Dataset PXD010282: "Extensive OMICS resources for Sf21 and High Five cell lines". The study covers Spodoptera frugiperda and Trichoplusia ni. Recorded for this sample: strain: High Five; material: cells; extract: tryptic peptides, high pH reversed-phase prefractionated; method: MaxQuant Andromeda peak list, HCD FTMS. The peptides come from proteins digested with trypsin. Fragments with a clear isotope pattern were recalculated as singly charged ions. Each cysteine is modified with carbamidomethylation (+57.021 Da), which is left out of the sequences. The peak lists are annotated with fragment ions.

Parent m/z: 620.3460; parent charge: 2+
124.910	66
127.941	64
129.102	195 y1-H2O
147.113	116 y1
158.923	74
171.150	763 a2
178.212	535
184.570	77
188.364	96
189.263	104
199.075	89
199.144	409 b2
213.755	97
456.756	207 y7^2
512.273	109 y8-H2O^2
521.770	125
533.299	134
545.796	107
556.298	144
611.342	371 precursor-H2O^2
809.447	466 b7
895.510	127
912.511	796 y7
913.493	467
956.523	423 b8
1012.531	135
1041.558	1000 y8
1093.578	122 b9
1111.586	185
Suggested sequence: VVEPLRDFHK (confidence 99%)
Modified residues: none; Formula: C57H90N16O15; Monoisotopic mass: 1238.6772 Da; Error: +0.2 ppm; Explained intensity: 65%; Cleavages seen: 5 of 9; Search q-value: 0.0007; Observed mass: 1238.677 Da; Order not shown by the fragments: P4-D7